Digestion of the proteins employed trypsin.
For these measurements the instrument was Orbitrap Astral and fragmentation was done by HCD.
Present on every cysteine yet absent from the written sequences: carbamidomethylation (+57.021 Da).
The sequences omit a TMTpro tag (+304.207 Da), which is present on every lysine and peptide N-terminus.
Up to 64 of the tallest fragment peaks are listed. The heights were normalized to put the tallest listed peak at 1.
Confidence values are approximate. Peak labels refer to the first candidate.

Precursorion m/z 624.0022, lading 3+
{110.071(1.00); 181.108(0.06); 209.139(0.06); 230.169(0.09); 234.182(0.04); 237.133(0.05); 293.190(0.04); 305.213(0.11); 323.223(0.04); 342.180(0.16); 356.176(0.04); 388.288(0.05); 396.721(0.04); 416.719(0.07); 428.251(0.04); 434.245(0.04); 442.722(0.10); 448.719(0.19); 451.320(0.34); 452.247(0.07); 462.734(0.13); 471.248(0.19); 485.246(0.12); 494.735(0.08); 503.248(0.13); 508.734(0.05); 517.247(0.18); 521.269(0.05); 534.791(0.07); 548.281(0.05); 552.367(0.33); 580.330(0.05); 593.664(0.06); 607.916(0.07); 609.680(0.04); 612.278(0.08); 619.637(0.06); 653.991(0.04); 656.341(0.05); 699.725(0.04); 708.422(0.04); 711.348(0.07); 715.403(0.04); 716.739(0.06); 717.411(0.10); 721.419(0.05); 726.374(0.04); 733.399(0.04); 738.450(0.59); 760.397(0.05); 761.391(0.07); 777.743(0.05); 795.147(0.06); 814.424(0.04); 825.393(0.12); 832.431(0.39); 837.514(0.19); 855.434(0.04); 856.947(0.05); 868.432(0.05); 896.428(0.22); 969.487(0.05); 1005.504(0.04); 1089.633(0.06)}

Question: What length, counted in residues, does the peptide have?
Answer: Residues: 10.

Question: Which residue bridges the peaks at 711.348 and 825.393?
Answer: Delta = 114.045; match: asparagine (N) (residue mass 114.043).

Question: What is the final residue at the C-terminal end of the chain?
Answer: Residue: lysine (K).

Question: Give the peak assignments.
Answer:
immonium H	110.07
y3	738.45
b5-CH4SO	832.43
y1	451.32
y2	552.37
b5	896.43
y4	837.51
b6++	517.25
b4	825.39
cleaved tag	305.21
b2	612.28
b4-CH4SO	761.39
b1	452.25
b3	711.35
int(HV-CO)	209.14
b6-CH4SO	969.49
b2-CH4SO	548.28
int(HV)	237.13
a5	868.43
y7++	580.33
y3-NH3	721.42
b6-NH3++	508.73

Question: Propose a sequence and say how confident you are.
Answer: M(ox)CVNAHVWTK [0.99]

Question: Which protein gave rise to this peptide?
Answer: Oxysterol-binding protein-related protein 11 (OSBPL11, Q9BXB4), residues 527 to 536.

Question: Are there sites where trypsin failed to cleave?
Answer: Missed sites: 0.